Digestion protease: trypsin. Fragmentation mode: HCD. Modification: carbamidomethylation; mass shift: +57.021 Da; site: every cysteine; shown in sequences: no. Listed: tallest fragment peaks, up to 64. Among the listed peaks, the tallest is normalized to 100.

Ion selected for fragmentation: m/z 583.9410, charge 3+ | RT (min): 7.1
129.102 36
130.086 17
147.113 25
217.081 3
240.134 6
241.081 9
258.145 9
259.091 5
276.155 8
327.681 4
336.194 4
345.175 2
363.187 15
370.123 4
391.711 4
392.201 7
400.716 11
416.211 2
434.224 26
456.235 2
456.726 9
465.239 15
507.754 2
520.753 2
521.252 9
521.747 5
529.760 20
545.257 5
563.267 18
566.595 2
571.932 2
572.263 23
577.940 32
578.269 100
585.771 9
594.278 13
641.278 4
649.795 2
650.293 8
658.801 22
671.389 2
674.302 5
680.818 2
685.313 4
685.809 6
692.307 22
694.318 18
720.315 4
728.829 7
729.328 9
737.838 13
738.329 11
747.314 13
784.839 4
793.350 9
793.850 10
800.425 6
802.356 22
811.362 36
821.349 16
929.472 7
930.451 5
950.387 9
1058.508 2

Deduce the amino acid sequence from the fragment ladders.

From precursor m/z 583.9410 and charge 3+, the neutral mass comes to 1748.801 Da.

y series, C-terminal residue first, counted from water plus a proton (19.018):
y1 147.113: +128.095 = K
y2 276.155: +129.042 = E
y3 363.187: +87.032 = S
y4 434.224: +71.037 = A
y5 563.267: +129.043 = E
y6 692.307: +129.040 = E
y7 821.349: +129.042 = E
y8 950.387: +129.038 = E
Beyond the last y ion, up to the whole peptide (MH+): 799.42 = a gap of unknown composition

b series, read from the N-terminus, beginning at a proton (1.007):
b? 671.389: +670.382 = a gap of unknown composition
b? 800.425: +129.036 = E
b? 929.472: +129.047 = E
b? 1058.508: +129.036 = E

From these steps alone: [670.382]EEEEEASEK.

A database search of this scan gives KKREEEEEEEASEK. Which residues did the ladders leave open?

670.382 Da is KKREE, whose residues add up to 670.376.
Its calculated mass is 1748.806 Da, and the precursor gives 1748.801.

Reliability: firm
Fragment matches:
b2^2+: 129.10
y1-17: 130.09
y1: 147.11
int(SE): 217.08
int(EE-18): 241.08
y2-18: 258.15
int(EE): 259.09
y2: 276.16
b5-17^2+: 327.68
b5^2+: 336.19
y3-18: 345.18
y3: 363.19
b6-18^2+: 391.71
b6-17^2+: 392.20
b6^2+: 400.72
y4-18: 416.21
y4: 434.22
b7-18^2+: 456.24
b7-17^2+: 456.73
b7^2+: 465.24
b8-18^2+: 520.75
b8^2+: 529.76
y5-18: 545.26
y5: 563.27
parent-18^3+: 577.94
parent-17^3+: 578.27
b9-17^2+: 585.77
b9^2+: 594.28
b10-18^2+: 649.80
b10-17^2+: 650.29
b10^2+: 658.80
b5: 671.39
y6-18: 674.30
b11-18^2+: 685.31
b11-17^2+: 685.81
y6: 692.31
b11^2+: 694.32
b12-18^2+: 728.83
b12-17^2+: 729.33
b12^2+: 737.84
y12^2+: 747.31
b13-18^2+: 793.35
b13-17^2+: 793.85
b6: 800.43
b13^2+: 802.36
y13^2+: 811.36
y7: 821.35
b7: 929.47
y8: 950.39
b8: 1058.51